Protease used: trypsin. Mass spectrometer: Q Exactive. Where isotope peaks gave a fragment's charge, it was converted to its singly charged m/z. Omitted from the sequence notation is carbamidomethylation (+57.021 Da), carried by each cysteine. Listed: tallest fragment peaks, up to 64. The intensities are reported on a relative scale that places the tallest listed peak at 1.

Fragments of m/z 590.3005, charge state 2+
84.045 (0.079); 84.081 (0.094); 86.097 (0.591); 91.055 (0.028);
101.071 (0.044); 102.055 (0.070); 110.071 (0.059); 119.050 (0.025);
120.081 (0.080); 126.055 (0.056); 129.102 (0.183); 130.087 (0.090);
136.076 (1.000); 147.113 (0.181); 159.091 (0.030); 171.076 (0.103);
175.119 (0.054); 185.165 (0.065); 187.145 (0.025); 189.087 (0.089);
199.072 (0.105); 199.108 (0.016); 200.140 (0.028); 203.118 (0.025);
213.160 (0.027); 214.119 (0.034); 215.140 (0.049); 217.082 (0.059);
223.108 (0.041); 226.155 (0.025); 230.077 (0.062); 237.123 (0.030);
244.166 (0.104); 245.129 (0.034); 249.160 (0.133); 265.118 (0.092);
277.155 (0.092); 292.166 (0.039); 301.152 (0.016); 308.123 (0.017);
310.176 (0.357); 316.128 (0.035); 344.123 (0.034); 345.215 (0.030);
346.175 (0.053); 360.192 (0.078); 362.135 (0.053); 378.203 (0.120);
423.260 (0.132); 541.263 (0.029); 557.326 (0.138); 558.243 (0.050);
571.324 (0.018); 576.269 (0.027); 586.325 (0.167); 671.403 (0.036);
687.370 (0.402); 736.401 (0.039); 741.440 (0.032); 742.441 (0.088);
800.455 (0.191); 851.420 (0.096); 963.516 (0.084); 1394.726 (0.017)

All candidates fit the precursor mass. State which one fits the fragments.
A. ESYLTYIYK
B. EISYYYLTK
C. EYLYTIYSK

A; ESYLTYIYK.

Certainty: 0.99
Fragment assignments: 84.045 = imm(E-H2O), 84.081 = imm(K-NH3), 86.097 = imm(L/I), 102.055 = a1, 129.102 = y1-H2O, 130.087 = y1-NH3, 136.076 = imm(Y), 147.113 = y1, 187.145 = int. LT-CO, 189.087 = a2, 199.072 = b2-H2O, 215.140 = int. LT, 217.082 = b2, 237.123 = int. TY-CO, 249.160 = int. YL-CO, 265.118 = int. TY, 277.155 = int. YL, 292.166 = y2-H2O, 310.176 = y2, 360.192 = int. YLT-H2O, 362.135 = b3-H2O, 378.203 = int. YLT, 423.260 = y3, 541.263 = int. YLTY, 576.269 = b5-H2O, 586.325 = y4, 687.370 = y5, 800.455 = y6, 963.516 = y7